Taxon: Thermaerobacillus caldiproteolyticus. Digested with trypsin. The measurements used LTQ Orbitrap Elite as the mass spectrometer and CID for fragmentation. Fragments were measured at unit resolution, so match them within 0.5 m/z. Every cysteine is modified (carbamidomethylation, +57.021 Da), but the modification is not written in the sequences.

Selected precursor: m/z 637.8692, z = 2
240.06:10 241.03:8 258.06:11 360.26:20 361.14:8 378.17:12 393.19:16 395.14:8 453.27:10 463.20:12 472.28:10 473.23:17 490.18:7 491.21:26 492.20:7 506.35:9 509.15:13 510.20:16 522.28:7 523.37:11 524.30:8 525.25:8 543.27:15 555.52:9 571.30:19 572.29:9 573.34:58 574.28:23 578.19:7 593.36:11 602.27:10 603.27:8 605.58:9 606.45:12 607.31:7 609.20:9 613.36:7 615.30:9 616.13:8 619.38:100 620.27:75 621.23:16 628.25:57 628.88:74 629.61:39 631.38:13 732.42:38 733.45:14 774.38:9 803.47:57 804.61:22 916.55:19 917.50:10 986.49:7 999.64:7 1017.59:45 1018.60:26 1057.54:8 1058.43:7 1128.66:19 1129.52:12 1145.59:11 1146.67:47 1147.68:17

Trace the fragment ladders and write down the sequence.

From precursor m/z 637.8692 and charge 2+, the neutral mass comes to 1273.724 Da.

y ions read from the C-terminal end; the starting point is water plus a proton (19.018):
y ion 360.26: +341.24 = a gap that this step does not resolve
y ion 473.23: +112.97 = L/I
y ion 631.38: +158.15 = a gap that fits A + S, or G + T (order open)
y ion 732.42: +101.04 = T
y ion 803.47: +71.05 = A
y ion 916.55: +113.08 = L/I
y ion 1017.59: +101.04 = T
y ion 1146.67: +129.08 = E
From the last y ion to the whole peptide (MH+): 128.06 = K/Q

Series: b; read from: N-terminus; start: a proton (1.007):
b2 258.06: +257.05 = a gap that fits A + W, or C(+57.02) + P, or E + K/Q, or R + T (order open)
b4 472.28: +214.22 = a gap that fits D + V, or L/I + T (order open)
b5 543.27: +70.99 = A
b ion 986.49: +443.22 = a gap that this step does not resolve
b ion 1057.54: +71.05 = A
b ion 1128.66: +71.12 = A
Beyond the last b ion, up to the whole peptide (MH+, less water): 128.06 = K/Q

Given the precursor mass, the b ion at 986.49 and the y ion at 360.26 break bonds that are 71.01 apart: A

These singly charged ions give only part of the sequence: (K/Q)ETLAT<gap 158.15>LAAA(K/Q). L is written for L/I.

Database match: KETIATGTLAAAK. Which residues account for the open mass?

GT accounts for the 158.15 gap (calc. 158.069).
Total: 1273.724 Da calculated, 1273.724 Da from the precursor.

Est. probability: 99%
Ions assigned: {"240.06": "b2-18", "258.06": "b2", "360.26": "y4", "472.28": "b4", "473.23": "y5", "525.25": "b5-18", "543.27": "b5", "613.36": "y7-18", "628.88": "precursor-18(2+)", "631.38": "y7", "732.42": "y8", "733.45": "y8+i", "803.47": "y9", "804.61": "y9+i", "916.55": "y10", "917.50": "y10+i", "986.49": "b10", "999.64": "y11-18", "1017.59": "y11", "1018.60": "y11+i", "1057.54": "b11", "1058.43": "b11+i", "1128.66": "b12", "1129.52": "b12+i", "1146.67": "y12", "1147.68": "y12+i"}